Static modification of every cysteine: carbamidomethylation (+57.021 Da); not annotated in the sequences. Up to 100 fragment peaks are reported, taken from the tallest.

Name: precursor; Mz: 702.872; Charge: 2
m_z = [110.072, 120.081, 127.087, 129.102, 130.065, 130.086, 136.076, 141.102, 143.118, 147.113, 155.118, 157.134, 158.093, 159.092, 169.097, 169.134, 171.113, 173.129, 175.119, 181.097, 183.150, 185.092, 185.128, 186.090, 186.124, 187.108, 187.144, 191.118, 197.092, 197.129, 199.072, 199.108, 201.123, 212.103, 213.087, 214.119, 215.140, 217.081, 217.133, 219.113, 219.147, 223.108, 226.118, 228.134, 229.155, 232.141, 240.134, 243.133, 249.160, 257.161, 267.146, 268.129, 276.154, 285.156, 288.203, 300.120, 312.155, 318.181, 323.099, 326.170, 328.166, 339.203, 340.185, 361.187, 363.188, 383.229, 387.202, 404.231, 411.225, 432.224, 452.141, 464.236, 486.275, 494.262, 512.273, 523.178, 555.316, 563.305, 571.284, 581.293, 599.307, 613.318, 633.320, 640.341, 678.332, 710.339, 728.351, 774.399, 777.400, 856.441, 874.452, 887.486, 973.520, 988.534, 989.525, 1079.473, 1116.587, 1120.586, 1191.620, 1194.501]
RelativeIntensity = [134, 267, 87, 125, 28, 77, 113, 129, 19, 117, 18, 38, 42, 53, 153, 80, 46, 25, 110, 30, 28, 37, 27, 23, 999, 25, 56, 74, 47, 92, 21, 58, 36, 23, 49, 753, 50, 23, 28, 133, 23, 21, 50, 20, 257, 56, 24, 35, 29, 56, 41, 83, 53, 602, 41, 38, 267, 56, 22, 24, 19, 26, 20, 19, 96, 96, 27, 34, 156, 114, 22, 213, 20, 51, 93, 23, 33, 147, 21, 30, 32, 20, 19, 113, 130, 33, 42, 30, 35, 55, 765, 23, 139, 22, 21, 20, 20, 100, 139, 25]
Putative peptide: NVAFVPVDVTSEK
Estimated confidence: confident
Formula: C63H101N15O21 | Cleavages seen: 11 of 12 | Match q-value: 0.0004 | Measured neutral mass: 1403.729 Da | Residues whose order the peaks leave open: N1-V2
Identified fragments: {"147.11": "y1", "276.15": "y2", "363.19": "y3", "464.24": "y4", "563.31": "y5", "678.33": "y6", "777.40": "y7", "874.45": "y8", "973.52": "y9", "1120.59": "y10", "1191.62": "y11", "214.12": "b2", "285.16": "b3", "432.22": "b4", "129.10": "y1-H2O", "130.09": "y1-NH3", "856.44": "y8-H2O", "197.09": "b2-NH3", "267.15": "b3-H2O", "268.13": "b3-NH3", "186.12": "a2", "257.16": "a3", "404.23": "a4", "143.12": "VA-CO internal", "169.13": "VP-CO internal", "171.11": "VA internal", "173.13": "VT-CO internal", "191.12": "AF-CO internal", "197.13": "VP internal", "199.07": "SE-H2O internal", "201.12": "VT internal", "217.08": "SE internal", "219.11": "AF internal", "312.16": "PVD internal", "318.18": "VAF internal", "411.23": "VPVD internal", "512.27": "PVDVT internal", "599.31": "PVDVTS internal", "120.08": "Imm-F"}

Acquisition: The study's record names Spodoptera frugiperda and Trichoplusia ni. Sample conditions: strain: Sf21; material: cells; extract: tryptic peptides, high pH reversed-phase prefractionated; method: MaxQuant Andromeda peak list, HCD FTMS. The protein sample was treated with trypsin for digestion. The software merged each recognised isotope cluster into one peak at charge 1.